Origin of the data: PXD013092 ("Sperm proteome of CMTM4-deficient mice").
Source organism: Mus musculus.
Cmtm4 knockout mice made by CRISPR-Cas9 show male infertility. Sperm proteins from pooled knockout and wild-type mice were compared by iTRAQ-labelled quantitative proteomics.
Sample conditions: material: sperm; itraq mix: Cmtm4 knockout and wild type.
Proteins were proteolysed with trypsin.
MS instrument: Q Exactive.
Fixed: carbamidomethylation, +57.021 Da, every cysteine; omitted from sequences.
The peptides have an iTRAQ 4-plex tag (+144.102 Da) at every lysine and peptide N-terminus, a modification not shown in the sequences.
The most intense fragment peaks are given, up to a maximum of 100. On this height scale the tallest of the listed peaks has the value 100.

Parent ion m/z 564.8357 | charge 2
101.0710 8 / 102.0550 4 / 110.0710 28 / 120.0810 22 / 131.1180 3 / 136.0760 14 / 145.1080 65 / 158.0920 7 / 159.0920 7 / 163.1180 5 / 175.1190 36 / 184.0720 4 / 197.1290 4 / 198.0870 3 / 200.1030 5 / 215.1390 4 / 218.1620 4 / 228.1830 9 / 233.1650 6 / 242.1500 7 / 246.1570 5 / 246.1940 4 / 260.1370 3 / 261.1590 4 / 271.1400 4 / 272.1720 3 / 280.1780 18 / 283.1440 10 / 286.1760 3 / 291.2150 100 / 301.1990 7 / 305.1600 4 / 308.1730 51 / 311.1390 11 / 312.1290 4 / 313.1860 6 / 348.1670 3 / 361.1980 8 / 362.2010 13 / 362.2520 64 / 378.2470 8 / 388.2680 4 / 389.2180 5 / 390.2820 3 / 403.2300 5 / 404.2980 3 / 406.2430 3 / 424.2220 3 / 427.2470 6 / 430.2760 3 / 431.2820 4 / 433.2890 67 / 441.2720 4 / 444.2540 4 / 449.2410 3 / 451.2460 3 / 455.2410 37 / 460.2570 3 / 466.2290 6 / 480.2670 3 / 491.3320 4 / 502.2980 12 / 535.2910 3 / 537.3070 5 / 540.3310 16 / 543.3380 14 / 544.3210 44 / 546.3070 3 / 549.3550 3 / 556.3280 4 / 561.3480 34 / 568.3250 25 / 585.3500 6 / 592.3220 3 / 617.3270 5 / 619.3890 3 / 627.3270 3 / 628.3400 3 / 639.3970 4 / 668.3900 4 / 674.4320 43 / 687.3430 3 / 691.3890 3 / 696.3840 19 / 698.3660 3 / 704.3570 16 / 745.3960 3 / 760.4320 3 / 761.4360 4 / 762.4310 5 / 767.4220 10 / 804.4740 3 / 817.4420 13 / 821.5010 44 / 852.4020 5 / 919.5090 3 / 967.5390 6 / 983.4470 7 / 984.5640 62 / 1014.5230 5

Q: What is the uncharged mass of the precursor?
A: Evaluating 2 × (m/z − 1.00728) gives 1127.657 Da.

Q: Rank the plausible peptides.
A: YFLQAAK
Posterior probability: 0.99

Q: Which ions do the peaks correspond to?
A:
m/z 101.0710: imm Q
m/z 120.0810: imm F
m/z 136.0760: imm Y
m/z 145.1080: intact tag
m/z 200.1030: QA internal
m/z 233.1650: FL-CO internal
m/z 242.1500: LQ internal
m/z 261.1590: FL internal
m/z 271.1400: QAA internal
m/z 280.1780: a1
m/z 291.2150: y1
m/z 308.1730: b1
m/z 313.1860: LQA internal
m/z 362.2520: y2
m/z 389.2180: FLQ internal
m/z 427.2470: a2
m/z 433.2890: y3
m/z 455.2410: b2
m/z 460.2570: FLQA internal
m/z 540.3310: a3
m/z 543.3380: y4-H2O
m/z 544.3210: y4-NH3
m/z 556.3280: p-NH3++
m/z 561.3480: y4
m/z 568.3250: b3
m/z 668.3900: a4
m/z 674.4320: y5
m/z 696.3840: b4
m/z 767.4220: b5
m/z 804.4740: y6-NH3
m/z 821.5010: y6